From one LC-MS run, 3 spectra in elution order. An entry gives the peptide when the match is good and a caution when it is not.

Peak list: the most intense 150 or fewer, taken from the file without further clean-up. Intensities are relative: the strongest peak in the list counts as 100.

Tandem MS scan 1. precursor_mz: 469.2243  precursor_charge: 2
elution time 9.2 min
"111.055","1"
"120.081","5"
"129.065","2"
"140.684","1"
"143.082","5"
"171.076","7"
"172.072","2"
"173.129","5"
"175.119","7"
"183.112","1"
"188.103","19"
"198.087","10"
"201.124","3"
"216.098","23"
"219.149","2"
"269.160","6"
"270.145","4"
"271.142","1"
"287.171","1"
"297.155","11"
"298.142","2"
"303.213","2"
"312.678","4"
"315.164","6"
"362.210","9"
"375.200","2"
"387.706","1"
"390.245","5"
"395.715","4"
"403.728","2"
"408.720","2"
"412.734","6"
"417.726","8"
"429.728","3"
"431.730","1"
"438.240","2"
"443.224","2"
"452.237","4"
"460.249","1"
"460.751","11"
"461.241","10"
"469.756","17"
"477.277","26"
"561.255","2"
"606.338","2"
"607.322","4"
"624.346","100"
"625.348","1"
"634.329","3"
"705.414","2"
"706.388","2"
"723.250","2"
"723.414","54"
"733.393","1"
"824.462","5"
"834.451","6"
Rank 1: GADSFDVAR
Chance of being right: 0.60
Peak labels: 175.12 y1, 460.25 y4, 607.32 y5, 129.07 b2, 443.22 y4-NH3, 111.06 b2-H2O, 216.10 a3, 120.08 imm(F)
Probably co-isolated: NTVFSSKR/2 at m/z 469.76, with 303.21 y2, 315.16 b3, 390.25 y3, 477.28 y4, 624.35 y5, 723.41 y6, 824.46 y7

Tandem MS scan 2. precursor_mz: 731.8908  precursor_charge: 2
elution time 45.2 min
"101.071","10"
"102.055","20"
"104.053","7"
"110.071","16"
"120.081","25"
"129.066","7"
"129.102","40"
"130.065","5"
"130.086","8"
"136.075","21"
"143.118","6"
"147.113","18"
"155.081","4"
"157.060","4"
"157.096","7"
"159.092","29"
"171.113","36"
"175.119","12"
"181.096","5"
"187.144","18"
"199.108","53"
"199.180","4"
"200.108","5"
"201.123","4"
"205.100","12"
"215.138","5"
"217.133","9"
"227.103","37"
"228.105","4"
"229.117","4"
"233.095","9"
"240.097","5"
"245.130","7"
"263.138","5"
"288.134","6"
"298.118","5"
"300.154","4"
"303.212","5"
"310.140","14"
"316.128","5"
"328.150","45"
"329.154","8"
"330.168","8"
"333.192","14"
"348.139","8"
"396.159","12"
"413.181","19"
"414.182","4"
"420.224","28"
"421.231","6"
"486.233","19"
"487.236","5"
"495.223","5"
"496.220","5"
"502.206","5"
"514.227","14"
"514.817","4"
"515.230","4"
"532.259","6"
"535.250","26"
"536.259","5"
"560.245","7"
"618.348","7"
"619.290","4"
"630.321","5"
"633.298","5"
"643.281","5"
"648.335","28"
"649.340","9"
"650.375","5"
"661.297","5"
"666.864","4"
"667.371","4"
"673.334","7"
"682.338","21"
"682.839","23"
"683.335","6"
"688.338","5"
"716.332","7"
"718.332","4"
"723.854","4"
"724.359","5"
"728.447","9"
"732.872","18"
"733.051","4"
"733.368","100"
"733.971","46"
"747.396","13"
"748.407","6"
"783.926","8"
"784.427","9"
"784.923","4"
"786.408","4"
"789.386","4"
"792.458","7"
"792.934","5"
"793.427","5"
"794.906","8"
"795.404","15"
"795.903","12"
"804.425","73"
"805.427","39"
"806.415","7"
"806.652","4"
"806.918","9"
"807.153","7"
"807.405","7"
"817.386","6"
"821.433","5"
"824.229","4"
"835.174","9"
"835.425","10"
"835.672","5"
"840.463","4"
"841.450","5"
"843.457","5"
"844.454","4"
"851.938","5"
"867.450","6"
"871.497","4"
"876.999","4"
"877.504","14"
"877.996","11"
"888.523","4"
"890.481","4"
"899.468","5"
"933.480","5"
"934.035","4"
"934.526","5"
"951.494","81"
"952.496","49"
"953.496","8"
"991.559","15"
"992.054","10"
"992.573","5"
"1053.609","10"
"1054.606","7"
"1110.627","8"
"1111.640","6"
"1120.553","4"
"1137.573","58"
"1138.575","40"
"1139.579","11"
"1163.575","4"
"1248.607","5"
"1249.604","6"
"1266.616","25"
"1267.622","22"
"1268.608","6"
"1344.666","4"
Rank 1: no reliable match

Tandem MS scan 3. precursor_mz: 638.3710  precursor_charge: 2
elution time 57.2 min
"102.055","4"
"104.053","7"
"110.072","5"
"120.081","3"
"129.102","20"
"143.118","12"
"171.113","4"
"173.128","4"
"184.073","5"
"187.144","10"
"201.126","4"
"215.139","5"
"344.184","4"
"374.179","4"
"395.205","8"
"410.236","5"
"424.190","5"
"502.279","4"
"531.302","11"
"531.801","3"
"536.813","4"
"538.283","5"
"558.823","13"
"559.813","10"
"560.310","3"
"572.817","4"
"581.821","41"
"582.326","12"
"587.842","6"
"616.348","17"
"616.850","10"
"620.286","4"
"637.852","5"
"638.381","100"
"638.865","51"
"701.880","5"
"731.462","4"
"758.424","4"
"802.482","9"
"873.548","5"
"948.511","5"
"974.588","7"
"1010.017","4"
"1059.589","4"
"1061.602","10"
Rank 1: no reliable match

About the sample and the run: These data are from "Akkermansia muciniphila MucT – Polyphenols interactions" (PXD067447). The sample originates from Akkermansia muciniphila ATCC BAA-835. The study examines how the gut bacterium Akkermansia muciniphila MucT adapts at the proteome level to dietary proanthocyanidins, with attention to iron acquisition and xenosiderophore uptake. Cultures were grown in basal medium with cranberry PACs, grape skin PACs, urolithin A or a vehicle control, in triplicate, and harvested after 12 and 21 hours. Experimental condition: strain: MucT (ATCC BAA-835); material: cells; medium: basal medium; treatment: vehicle control; time: 21 h. The proteins had been digested by trypsin. Instrument and fragmentation method: Orbitrap Exploris 480, HCD.